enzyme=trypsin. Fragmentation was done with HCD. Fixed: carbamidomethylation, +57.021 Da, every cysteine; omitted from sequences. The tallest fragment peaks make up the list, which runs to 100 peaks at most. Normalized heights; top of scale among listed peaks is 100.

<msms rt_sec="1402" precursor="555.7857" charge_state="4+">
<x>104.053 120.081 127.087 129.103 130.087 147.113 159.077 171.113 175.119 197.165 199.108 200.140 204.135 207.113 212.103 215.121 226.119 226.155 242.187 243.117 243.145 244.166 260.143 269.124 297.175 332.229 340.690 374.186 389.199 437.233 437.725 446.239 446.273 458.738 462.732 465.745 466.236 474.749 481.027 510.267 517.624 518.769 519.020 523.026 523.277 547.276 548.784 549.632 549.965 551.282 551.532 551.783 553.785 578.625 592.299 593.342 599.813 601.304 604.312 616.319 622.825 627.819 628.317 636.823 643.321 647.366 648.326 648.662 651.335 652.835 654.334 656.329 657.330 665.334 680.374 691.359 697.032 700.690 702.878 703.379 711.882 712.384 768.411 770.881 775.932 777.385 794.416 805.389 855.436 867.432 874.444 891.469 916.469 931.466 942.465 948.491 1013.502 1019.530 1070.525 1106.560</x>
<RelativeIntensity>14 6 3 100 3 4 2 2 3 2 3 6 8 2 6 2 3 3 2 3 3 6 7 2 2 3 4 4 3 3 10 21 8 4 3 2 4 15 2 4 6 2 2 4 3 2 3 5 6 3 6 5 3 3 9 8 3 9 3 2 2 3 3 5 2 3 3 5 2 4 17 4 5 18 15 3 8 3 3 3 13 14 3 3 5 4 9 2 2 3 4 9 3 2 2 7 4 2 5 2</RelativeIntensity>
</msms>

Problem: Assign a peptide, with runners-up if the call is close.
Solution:
1. MKNIGRDTPTSAGPNSFNKGK | very high, 99%

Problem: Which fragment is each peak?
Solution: {"129.103": "y1-H2O", "446.239": "y8++", "665.334": "b13++", "654.334": "y19+++", "474.749": "y9++", "680.374": "y6", "104.053": "immonium M", "437.725": "y8-NH3++", "794.416": "y7", "891.469": "y8", "601.304": "b11++", "446.273": "y4", "204.135": "y2", "593.342": "y5", "697.032": "y20+++", "260.143": "b2", "948.491": "y9", "120.081": "immonium F", "212.103": "int. PN", "551.532": "p-NH3++++", "551.783": "p-NH3++++ 13C", "636.823": "b12++", "510.267": "y10++", "656.329": "b13-H2O++", "777.385": "y7-NH3", "466.236": "y9-NH3++", "340.690": "y6++", "523.026": "y20++++", "874.444": "y8-NH3", "147.113": "y1", "374.186": "b3", "458.738": "b8++", "652.835": "y13++", "551.282": "p-H2O++++", "578.625": "y17+++", "523.277": "y20++++ 13C", "437.233": "y8-H2O++", "389.199": "y7-NH3++", "548.784": "b10-H2O++", "628.317": "b12-H2O++ 13C", "243.145": "int. KN", "553.785": "y11++", "332.229": "y3", "226.119": "int. AGP", "627.819": "b12-H2O++", "867.432": "y17++", "604.312": "y12++", "199.108": "int. TP", "916.469": "b8", "770.881": "b15++", "243.117": "b2-NH3", "130.087": "y1-NH3", "616.319": "y18+++", "805.389": "b16-H2O++", "931.466": "y9-NH3", "269.124": "int. GPN", "171.113": "int. IG", "159.077": "int. SA", "1019.530": "y10", "1106.560": "y11", "297.175": "y5++", "465.745": "y9-H2O++"}